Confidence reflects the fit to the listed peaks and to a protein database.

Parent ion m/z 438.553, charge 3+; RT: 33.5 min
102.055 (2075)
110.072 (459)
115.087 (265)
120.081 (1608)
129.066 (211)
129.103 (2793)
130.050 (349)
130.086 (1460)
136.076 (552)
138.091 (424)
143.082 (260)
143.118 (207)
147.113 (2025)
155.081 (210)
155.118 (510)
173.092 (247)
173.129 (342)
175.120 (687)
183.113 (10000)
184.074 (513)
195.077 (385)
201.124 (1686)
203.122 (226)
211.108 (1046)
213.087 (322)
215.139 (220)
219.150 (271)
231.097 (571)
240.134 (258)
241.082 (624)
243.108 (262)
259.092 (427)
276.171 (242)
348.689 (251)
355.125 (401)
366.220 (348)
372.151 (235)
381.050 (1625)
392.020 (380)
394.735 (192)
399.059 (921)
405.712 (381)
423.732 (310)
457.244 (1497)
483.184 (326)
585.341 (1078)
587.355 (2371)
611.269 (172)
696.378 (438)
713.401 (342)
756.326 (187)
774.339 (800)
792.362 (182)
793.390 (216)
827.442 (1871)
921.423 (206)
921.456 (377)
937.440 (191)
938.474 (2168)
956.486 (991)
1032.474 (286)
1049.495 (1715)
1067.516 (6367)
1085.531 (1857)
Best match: EVEENQKYFK (0.99)
PTMs: none | Theoretical neutral mass: 1312.6299 Da | Share of listed intensity explained: 54% | Bonds covered: 7 of 9 | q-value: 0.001 | Observed mass: 1312.637 Da | Order not shown by the fragments: E1-V2, Y8-F9
Peak assignments:
102.055 (2075) (a1)
110.072 (459) (none)
115.087 (265) (none)
120.081 (1608) (immonium F)
129.066 (211) (none)
129.103 (2793) (y1-H2O)
130.050 (349) (none)
130.086 (1460) (y1-NH3)
136.076 (552) (immonium Y)
138.091 (424) (none)
143.082 (260) (none)
143.118 (207) (none)
147.113 (2025) (y1)
155.081 (210) (none)
155.118 (510) (none)
173.092 (247) (none)
173.129 (342) (none)
175.120 (687) (none)
183.113 (10000) (none)
184.074 (513) (none)
195.077 (385) (none)
201.124 (1686) (a2)
203.122 (226) (none)
211.108 (1046) (b2-H2O)
213.087 (322) (none)
215.139 (220) (none)
219.150 (271) (none)
231.097 (571) (internal EE-CO)
240.134 (258) (none)
241.082 (624) (internal EE-H2O)
243.108 (262) (internal NQ)
259.092 (427) (internal EE)
276.171 (242) (y2-H2O)
348.689 (251) (y5-NH3^2)
355.125 (401) (none)
366.220 (348) (none)
372.151 (235) (internal ENQ)
381.050 (1625) (none)
392.020 (380) (none)
394.735 (192) (none)
399.059 (921) (none)
405.712 (381) (y6-NH3^2)
423.732 (310) (none)
457.244 (1497) (y3)
483.184 (326) (none)
585.341 (1078) (y4)
587.355 (2371) (none)
611.269 (172) (none)
696.378 (438) (y5-NH3)
713.401 (342) (y5)
756.326 (187) (none)
774.339 (800) (none)
792.362 (182) (none)
793.390 (216) (none)
827.442 (1871) (y6)
921.423 (206) (none)
921.456 (377) (none)
937.440 (191) (none)
938.474 (2168) (y7-H2O)
956.486 (991) (y7)
1032.474 (286) (none)
1049.495 (1715) (none)
1067.516 (6367) (y8-H2O)
1085.531 (1857) (y8)

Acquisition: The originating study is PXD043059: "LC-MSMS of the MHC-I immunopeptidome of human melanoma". Material from Homo sapiens was analysed. Recorded for this sample: extract: MHC class I immunoprecipitated peptides. Enzyme: none (no digestion step). Measured on orbitrap.